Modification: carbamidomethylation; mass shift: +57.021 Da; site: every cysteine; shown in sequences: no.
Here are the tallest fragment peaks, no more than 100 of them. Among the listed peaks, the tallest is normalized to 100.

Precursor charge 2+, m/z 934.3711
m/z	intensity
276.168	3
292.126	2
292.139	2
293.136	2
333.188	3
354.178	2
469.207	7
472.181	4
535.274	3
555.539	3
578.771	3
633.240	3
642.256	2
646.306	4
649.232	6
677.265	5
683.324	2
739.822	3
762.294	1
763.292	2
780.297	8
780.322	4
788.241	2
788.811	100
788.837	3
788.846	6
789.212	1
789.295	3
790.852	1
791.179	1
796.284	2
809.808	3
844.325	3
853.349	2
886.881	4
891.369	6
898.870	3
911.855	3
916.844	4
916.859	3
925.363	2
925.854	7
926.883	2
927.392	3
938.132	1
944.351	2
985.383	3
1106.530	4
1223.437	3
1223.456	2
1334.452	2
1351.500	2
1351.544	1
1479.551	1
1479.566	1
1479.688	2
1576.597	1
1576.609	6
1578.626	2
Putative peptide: YQPQQDMSQEGY[Phospho]GTR - strong, 95%
Chemical formula: C74H111N22O31PS
Calculated monoisotopic mass: 1866.7244 Da
Bonds covered: 9 of 14
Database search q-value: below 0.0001
Protein: AT-rich interactive domain-containing protein 1B (ARID1B, Q8NFD5)
Taxon: Homo sapiens
Neutral mass: 1866.728 Da
Stretches of unproven order: Y1-Q2, D6-M7, S8-Q9, G11-Y12, T14-R15
Matched peaks:
y2	276.168
b2	292.126
y3	333.188
internal QPQ	354.178
internal PQQD	469.207
y5	633.240
y6	762.294
y13-NH3(2+)	780.297
y13(2+)	788.811
y14-NH3(2+)	844.325
b7	891.369
p-H2O(2+)	925.363
p-NH3(2+)	925.854
y10	1223.437
y11	1351.500
y12	1479.551
y13	1576.609

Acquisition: The origin of the sample is Homo sapiens. Experimental condition: strain: HEK293T; material: cell lysate; extract: TiO2 phosphopeptide enrichment. Digestion: trypsin.